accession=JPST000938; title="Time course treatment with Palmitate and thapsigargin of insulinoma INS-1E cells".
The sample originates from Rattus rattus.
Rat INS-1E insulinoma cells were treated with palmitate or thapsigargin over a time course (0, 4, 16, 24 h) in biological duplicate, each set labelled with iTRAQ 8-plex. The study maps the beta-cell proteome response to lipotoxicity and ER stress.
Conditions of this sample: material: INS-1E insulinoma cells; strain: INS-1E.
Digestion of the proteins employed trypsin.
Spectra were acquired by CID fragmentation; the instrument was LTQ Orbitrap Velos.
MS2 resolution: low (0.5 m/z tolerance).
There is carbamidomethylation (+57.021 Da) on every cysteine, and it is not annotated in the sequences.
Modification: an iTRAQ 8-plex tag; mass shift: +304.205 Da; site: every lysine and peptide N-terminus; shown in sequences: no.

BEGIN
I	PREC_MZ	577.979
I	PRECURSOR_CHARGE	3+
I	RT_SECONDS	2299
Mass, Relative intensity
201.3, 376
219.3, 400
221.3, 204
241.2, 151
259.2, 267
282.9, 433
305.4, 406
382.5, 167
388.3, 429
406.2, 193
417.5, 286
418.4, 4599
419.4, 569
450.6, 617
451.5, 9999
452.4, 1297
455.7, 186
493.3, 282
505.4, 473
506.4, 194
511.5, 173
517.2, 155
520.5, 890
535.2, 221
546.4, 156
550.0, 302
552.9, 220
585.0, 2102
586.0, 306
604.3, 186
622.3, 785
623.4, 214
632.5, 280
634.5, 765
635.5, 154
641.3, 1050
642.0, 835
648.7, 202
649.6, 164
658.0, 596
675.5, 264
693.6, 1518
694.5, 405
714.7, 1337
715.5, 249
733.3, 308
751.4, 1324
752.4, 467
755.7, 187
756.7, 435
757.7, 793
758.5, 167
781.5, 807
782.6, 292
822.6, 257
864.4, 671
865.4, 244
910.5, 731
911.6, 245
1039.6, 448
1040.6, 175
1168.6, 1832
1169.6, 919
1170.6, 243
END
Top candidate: ISEM[Oxidation]EEELK
Confidence in the match: high, 99%
Elemental formula: C60[13C]14H126N16[15N]2O26S | Share of listed intensity explained: 69% | Source protein: Protein phosphatase 1 regulatory subunit 12A (Ppp1r12a, Q10728)
Annotation: 451.5 (y(1)), 282.9 (y(2) 2+), 693.6 (y(3)), 822.6 (y(4)), 550.0 (y(6) 2+), 658.0 (y(8) 2+), 418.4 (b(1)), 505.4 (b(2)), 634.5 (b(3)), 781.5 (b(4)), 910.5 (b(5)), 1039.6 (b(6)), 520.5 (b(6) 2+), 1168.6 (b(7)), 585.0 (b(7) 2+), 641.3 (b(8) 2+), 675.5 (y(3)-H2O), 632.5 (b(8)-H2O 2+), 419.4 (b(1) M+1), 452.4 (y(1) M+1), 506.4 (b(2) M+1), 635.5 (b(3) M+1), 694.5 (y(3) M+1), 782.6 (b(4) M+1), 911.6 (b(5) M+1), 1040.6 (b(6) M+1), 1169.6 (b(7) M+1)